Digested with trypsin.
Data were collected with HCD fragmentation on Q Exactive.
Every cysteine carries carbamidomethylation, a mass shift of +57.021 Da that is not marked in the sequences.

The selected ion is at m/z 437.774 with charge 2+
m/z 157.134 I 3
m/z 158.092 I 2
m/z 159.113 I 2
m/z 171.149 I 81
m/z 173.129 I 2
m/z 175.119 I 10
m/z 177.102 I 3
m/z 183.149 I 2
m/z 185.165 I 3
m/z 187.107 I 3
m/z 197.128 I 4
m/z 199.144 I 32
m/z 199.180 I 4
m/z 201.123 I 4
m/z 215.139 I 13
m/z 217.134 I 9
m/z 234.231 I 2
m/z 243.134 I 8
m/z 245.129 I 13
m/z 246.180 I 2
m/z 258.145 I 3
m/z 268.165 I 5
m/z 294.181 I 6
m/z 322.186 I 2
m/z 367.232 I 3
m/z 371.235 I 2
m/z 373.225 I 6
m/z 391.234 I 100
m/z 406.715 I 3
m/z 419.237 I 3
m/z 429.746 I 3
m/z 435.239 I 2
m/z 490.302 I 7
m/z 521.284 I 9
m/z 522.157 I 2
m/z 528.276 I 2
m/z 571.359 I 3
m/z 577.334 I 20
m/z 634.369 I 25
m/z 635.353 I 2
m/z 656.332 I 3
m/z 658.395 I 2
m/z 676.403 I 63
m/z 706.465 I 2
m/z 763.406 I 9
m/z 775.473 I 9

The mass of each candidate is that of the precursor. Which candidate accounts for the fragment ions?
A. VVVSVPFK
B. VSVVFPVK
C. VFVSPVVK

Option: A; peptide: VVVSVPFK. Matches (b and y ions) = 7 for A, 4 for B and 2 for C.

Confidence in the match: 0.99
Peak annotations:
159.113 VS-CO internal
171.149 a2
187.107 VS internal
197.128 VP internal
199.144 b2
217.134 PF-CO internal
245.129 PF internal
294.181 y2
367.232 b4-H2O
373.225 y3-H2O
391.234 y3
490.302 y4
577.334 y5
658.395 y6-H2O
676.403 y6
775.473 y7